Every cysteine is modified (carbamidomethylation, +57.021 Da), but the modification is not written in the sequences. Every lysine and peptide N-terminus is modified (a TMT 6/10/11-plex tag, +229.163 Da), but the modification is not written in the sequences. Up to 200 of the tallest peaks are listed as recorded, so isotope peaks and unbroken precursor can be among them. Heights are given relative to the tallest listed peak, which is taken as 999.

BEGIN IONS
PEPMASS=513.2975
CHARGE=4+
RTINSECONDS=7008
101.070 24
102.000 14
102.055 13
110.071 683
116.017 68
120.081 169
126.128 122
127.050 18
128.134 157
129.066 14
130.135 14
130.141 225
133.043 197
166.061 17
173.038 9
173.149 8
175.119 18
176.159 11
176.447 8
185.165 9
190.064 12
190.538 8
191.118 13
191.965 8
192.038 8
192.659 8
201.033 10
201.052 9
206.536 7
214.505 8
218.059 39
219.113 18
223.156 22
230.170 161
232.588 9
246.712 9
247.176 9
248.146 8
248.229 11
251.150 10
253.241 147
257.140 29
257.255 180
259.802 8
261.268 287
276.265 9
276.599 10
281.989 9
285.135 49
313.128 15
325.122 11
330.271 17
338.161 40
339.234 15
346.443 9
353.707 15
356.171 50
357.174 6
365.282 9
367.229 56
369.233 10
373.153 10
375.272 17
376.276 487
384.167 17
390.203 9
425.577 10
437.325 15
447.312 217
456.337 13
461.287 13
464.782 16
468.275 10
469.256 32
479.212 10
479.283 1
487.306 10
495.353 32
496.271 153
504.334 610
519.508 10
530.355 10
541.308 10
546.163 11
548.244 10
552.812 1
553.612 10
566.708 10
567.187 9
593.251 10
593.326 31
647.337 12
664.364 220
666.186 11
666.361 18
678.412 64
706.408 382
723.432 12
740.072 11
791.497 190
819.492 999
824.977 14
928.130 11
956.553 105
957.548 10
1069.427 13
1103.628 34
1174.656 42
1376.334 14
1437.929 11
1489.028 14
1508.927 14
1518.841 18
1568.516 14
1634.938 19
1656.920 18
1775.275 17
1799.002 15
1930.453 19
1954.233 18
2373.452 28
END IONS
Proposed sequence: HEPLIHFALVCGAK, 99%
Precursor mass error: +0.5 ppm
Explained intensity: 78%
Cleavages seen: 12 of 13
Neutral mass: 2049.161 Da
Fragment annotation: b5 at 819.492 | immonium H at 110.071 | y3 at 504.334 | y1 at 376.276 | b4 at 706.408 | reporter ion at 130.141 | y4 at 664.364 | y2 at 447.312 | immonium C(cam) at 133.043 | a5 at 791.497 | immonium F at 120.081 | whole tag at 230.170 | reporter ion at 128.134 | b2 at 496.271 | reporter ion at 126.128 | b6 at 956.553 | a4 at 678.412 | b1 at 367.229 | int(HFA) at 356.171 | int(HF) at 285.135 | b8 at 1174.656 | int(CG) at 218.059 | b7 at 1103.628 | int(IHFA) at 469.256 | b3 at 593.326 | int(HF-CO) at 257.140 | int(GA-CO) at 101.070 | int(IH-CO) at 223.156 | int(FA) at 219.113 | a1 at 339.234 | b4(2+) at 353.707 | int(GA) at 129.066 | reporter ion at 130.135 | immonium E at 102.055 | int(FA-CO) at 191.118 | int(PLIH) at 461.287 | int(CG-CO) at 190.064 | y4-NH3 at 647.337 | y3-NH3 at 487.306 | b6 isotope at 957.548 | int(IH) at 251.150 | a2 at 468.275 | int(HFA) isotope at 357.174

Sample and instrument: Material from Mytilus galloprovincialis was analysed. Sample conditions: run type: fraction series; material: gills; mixed conditions: control, solvent control (acetone) and TDCPP 10 µg/L at 7 and 28 days; extract: high pH reversed-phase peptide fraction; fraction: fraction 7. The sample was digested using trypsin. The mass spectrometer was LTQ Orbitrap Elite.